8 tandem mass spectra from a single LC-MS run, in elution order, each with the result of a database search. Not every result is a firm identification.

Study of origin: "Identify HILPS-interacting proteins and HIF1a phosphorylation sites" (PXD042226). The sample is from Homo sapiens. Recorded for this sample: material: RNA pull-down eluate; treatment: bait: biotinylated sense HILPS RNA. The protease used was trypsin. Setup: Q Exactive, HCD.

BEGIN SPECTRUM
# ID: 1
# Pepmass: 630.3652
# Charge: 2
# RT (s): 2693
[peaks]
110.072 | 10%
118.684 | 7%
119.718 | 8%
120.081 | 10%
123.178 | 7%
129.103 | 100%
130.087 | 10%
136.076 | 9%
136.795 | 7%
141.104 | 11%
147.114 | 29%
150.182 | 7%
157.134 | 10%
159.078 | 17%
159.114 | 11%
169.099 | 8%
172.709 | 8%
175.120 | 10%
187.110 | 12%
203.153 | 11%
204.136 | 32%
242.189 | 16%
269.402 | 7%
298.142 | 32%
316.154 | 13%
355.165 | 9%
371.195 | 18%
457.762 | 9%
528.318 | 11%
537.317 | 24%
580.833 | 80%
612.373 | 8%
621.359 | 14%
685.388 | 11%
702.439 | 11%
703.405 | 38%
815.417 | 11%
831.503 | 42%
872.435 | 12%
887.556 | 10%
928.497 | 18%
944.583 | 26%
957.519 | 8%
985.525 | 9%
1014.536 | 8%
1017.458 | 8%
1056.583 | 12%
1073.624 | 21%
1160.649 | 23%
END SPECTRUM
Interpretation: VSELKE(cam)ELKK
Probability: 30%
Close rivals: VSELKEE(cam)LKK (30%); VSELKEELK(cam)K (15%)
Positional isomers that this scan does not fully resolve.
Marked peaks, taking the likeliest candidate:
- y1-H2O, 129.103
- y1-NH3, 130.087
- y1, 147.114
- a2, 159.114
- b2-H2O, 169.099
- b2, 187.110
- LK internal, 242.189
- b3-H2O, 298.142
- b3, 316.154
- y8-H2O 2+, 528.318
- y8 2+, 537.317
- y9 2+, 580.833
- prec-H2O 2+, 621.359
- y5-H2O, 685.388
- y5, 703.405
- y6, 831.503
- b7, 872.435
- y7, 944.583
- b8, 985.525
- y8-NH3, 1056.583
- y8, 1073.624
- y9, 1160.649

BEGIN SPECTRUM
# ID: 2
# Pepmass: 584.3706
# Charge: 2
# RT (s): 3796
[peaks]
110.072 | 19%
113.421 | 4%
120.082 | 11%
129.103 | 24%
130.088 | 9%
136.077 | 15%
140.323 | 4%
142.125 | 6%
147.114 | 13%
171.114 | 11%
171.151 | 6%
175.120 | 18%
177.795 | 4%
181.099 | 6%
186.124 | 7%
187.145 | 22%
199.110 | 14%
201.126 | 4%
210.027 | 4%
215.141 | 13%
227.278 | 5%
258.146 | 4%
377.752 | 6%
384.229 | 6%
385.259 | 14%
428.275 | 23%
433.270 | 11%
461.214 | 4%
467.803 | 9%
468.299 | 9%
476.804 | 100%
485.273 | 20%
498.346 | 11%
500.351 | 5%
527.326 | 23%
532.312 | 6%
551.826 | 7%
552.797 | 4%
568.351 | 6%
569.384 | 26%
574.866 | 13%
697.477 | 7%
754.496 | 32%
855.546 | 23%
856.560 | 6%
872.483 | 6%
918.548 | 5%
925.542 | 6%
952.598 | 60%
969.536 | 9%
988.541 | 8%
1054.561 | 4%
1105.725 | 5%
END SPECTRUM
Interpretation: LTPTGKAIPIR at M+1
Probability: 99%
PTMs: none | Cleavages seen: 9 of 10 | Residues the ladder does not order: P9-I10
Marked peaks:
- TP-CO internal, 171.114
- y1, 175.120
- TP-H2O internal, 181.099
- GK internal, 186.124
- a2, 187.145
- TP internal, 199.110
- b2, 215.141
- y7 2+, 377.752
- PTGK internal, 384.229
- y3, 385.259
- y8 2+, 428.275
- y9-H2O 2+, 467.803
- y9-NH3 2+, 468.299
- y9 2+, 476.804
- y4, 498.346
- y10 2+, 527.326
- PTGKAI internal, 568.351
- y5, 569.384
- prec-H2O 2+, 574.866
- y6, 697.477
- y7, 754.496
- y8, 855.546
- y9, 952.598

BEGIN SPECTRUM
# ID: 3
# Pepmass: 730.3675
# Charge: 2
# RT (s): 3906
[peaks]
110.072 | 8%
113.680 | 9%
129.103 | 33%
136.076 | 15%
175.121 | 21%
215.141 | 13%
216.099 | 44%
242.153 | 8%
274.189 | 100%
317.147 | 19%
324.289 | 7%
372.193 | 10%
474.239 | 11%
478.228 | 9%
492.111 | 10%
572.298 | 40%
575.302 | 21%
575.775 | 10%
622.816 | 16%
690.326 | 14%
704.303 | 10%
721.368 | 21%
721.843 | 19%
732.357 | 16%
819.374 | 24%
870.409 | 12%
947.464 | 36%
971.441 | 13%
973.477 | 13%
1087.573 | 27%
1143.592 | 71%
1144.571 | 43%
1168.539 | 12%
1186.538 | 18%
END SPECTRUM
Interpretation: TNTPVKEDWN(deam)VR
Probability: 99%
PTMs: deamidation on N10 | Cleavages seen: 8 of 11 | Residues the ladder does not order: T1-N2, P4-V5, W9-N10
Marked peaks:
- y1, 175.121
- b2, 216.099
- y2, 274.189
- b3, 317.147
- y3-NH3, 372.193
- y7 2+, 474.239
- y9 2+, 572.298
- y4, 575.302
- y10 2+, 622.816
- y5, 690.326
- prec-H2O 2+, 721.368
- prec-NH3 2+, 721.843
- y6, 819.374
- y7, 947.464
- y9, 1143.592
- b10-H2O, 1168.539
- b10, 1186.538

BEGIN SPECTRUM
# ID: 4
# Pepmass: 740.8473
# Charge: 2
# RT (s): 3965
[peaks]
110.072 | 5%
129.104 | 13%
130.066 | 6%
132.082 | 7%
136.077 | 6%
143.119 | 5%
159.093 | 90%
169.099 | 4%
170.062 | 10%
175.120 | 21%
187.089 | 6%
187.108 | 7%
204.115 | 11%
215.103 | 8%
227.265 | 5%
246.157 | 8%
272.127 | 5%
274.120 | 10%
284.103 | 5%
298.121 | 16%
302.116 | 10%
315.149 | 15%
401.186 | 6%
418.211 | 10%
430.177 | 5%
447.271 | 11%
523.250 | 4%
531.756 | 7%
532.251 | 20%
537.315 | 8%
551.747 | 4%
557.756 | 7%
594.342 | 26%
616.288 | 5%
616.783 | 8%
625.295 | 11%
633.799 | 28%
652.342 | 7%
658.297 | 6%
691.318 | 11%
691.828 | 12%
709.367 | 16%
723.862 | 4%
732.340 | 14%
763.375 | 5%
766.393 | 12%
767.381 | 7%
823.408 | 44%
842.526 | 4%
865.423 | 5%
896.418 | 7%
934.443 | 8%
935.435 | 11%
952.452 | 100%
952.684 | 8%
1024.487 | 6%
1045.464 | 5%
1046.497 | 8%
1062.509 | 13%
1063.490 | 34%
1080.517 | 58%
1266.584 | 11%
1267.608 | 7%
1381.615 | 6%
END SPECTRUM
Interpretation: VDWQENDFSK(cam)R
Probability: 70%
Marked peaks:
- W immonium, 159.093
- y1, 175.120
- a2, 187.108
- b2, 215.103
- DW-CO internal, 274.120
- DW internal, 302.116
- WQ internal, 315.149
- b3, 401.186
- DWQ internal, 430.177
- y3, 447.271
- y8-H2O 2+, 531.756
- y8-NH3 2+, 532.251
- y4, 594.342
- y9-NH3 2+, 625.295
- y9 2+, 633.799
- y10 2+, 691.318
- y5, 709.367
- prec-NH3 2+, 732.340
- y6, 823.408
- y7-H2O, 934.443
- y7-NH3, 935.435
- y7, 952.452
- y8-H2O, 1062.509
- y8-NH3, 1063.490
- y8, 1080.517
- y9, 1266.584
- y10, 1381.615

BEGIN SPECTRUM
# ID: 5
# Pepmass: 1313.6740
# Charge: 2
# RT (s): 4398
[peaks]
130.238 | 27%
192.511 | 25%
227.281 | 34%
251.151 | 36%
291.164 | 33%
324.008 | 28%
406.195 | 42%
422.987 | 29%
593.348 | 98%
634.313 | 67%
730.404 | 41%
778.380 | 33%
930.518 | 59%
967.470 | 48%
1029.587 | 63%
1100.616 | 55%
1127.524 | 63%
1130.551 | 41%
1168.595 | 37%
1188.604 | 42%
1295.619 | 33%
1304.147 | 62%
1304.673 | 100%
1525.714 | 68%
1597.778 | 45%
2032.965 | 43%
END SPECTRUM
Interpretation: LHDKVHTVVASNNGSVFSVEVDGSK at M+1
Probability: 85%
Close rivals: LHDKVHTVVASNN(deam)GSVFSVEVDGSK (5%)
Either deamidation, or the instrument picked a heavier isotope.
PTMs: none | Cleavages seen: 10 of 24 | Residues the ladder does not order: L1-H2, D3-V5, T7-V8, S11-V16, F17-V19, E20-V21, G23-K25
Marked peaks, taking the likeliest candidate:
- b2, 251.151
- y3, 291.164
- y4, 406.195
- b5, 593.348
- y6, 634.313
- b6, 730.404
- b8, 930.518
- y9, 967.470
- b9, 1029.587
- b10, 1100.616
- prec-H2O 2+, 1304.147
- prec-NH3 2+, 1304.673
- y15, 1525.714
- y20, 2032.965

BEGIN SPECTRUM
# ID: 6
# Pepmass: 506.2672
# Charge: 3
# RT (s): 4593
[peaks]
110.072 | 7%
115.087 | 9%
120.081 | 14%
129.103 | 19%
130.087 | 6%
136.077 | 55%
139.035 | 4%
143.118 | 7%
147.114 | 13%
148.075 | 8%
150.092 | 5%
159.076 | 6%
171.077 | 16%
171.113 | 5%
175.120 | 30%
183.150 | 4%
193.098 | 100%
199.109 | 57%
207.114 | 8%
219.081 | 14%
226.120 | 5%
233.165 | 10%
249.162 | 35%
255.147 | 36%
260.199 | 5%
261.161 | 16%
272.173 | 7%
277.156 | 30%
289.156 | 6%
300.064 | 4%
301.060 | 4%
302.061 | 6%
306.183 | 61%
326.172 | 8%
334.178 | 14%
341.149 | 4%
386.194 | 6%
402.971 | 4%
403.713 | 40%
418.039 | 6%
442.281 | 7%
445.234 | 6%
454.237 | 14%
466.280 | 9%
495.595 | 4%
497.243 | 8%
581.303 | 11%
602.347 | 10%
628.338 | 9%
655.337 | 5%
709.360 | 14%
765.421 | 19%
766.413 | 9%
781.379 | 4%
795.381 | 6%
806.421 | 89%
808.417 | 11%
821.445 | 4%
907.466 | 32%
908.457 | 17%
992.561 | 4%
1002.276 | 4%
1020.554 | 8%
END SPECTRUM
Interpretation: (cam)-YLYLTPQDYKR
Probability: 70%
Marked peaks:
- Y immonium, 136.077
- TP-CO internal, 171.113
- y1, 175.120
- a1, 193.098
- TP internal, 199.109
- PQ internal, 226.120
- LY-CO internal, 249.162
- LY internal, 277.156
- a2, 306.183
- b2, 334.178
- PQD internal, 341.149
- y6 2+, 403.713
- y7-H2O 2+, 445.234
- y7 2+, 454.237
- y3, 466.280
- b3, 497.243
- y4, 581.303
- y5, 709.360
- y6, 806.421
- b6, 808.417
- y7, 907.466
- y8, 1020.554

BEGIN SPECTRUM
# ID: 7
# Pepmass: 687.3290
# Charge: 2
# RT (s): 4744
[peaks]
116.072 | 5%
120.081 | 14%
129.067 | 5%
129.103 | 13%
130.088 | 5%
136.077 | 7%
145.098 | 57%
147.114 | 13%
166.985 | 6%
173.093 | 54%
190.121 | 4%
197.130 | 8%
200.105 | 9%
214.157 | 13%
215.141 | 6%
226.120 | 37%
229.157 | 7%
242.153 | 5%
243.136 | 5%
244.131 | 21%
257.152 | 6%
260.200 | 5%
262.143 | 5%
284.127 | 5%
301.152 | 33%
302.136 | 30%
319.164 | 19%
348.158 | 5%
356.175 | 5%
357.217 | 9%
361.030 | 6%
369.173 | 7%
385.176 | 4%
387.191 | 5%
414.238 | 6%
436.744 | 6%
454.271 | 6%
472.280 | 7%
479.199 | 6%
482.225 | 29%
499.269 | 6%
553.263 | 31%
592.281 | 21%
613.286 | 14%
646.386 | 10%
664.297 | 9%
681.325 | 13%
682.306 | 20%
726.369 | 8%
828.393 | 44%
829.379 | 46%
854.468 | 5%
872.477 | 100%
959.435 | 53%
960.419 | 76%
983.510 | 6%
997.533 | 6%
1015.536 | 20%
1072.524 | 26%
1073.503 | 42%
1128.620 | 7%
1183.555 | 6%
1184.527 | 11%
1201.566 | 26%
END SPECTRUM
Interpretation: TAQIMFQ(deam)AYGDK
Probability: 90%
Close rivals: TAQ(deam)IMFQAYGDK (5%)
Positional isomers that this scan does not fully resolve.
PTMs: deamidation on Q7 | Cleavages seen: 10 of 11 | Residues the ladder does not order: T1-A2
Marked peaks, taking the likeliest candidate:
- F immonium, 120.081
- y1-H2O, 129.103
- y1-NH3, 130.088
- Y immonium, 136.077
- a2, 145.098
- y1, 147.114
- b2, 173.093
- AQ internal, 200.105
- QI-CO internal, 214.157
- QI internal, 242.153
- y2-H2O, 244.131
- y2, 262.143
- b3-NH3, 284.127
- b3, 301.152
- y3-NH3, 302.136
- y3, 319.164
- FQ(deam)A internal, 348.158
- b4, 414.238
- MFQ(deam)A internal, 479.199
- y4, 482.225
- y5, 553.263
- y10-H2O 2+, 592.281
- y6-H2O, 664.297
- y6, 682.306
- y7, 829.379
- y8, 960.419
- y9, 1073.503
- y10-H2O, 1183.555
- y10-NH3, 1184.527
- y10, 1201.566

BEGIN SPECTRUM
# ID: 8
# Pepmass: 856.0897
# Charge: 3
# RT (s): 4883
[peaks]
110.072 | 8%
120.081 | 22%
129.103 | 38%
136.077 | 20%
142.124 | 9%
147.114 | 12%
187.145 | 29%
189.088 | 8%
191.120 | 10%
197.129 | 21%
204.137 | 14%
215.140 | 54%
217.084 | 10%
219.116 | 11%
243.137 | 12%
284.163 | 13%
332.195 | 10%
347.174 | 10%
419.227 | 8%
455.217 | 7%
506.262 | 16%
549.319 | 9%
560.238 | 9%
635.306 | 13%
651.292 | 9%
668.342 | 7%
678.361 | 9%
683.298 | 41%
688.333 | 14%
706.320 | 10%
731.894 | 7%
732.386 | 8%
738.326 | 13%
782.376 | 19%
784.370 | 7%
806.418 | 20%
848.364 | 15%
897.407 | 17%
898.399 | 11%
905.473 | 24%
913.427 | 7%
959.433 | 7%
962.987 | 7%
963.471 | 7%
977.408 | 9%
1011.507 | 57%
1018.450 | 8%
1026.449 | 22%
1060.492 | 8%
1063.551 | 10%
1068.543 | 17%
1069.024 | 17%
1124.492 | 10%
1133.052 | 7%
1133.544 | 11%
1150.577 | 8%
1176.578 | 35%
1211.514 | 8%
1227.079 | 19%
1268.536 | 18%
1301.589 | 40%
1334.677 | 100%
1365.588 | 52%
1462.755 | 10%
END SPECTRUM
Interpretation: ITSENPDE(me)GFKPSSGTVQELNFR
Probability: 70%
Close rivals: ITSENPD(me)EGFKPSSGTVQELNFR (15%)
Positional isomers that this scan does not fully resolve.
Marked peaks, taking the likeliest candidate:
- F immonium, 120.081
- a2, 187.145
- TS internal, 189.088
- b2-H2O, 197.129
- b2, 215.140
- SE internal, 217.084
- EL internal, 243.137
- b3-H2O, 284.163
- y4, 549.319
- PDE(me)GF internal, 560.238
- y5, 678.361
- PDE(me)GFK internal, 688.333
- y13 2+, 731.894
- y6, 806.418
- y7, 905.473
- y17 2+, 962.987
- y18 2+, 1011.507
- y9, 1063.551
- y19 2+, 1068.543
- y20 2+, 1133.052
- y10-NH3, 1133.544
- y10, 1150.577
- y21 2+, 1176.578
- y22 2+, 1227.079
- y12, 1334.677
- y13, 1462.755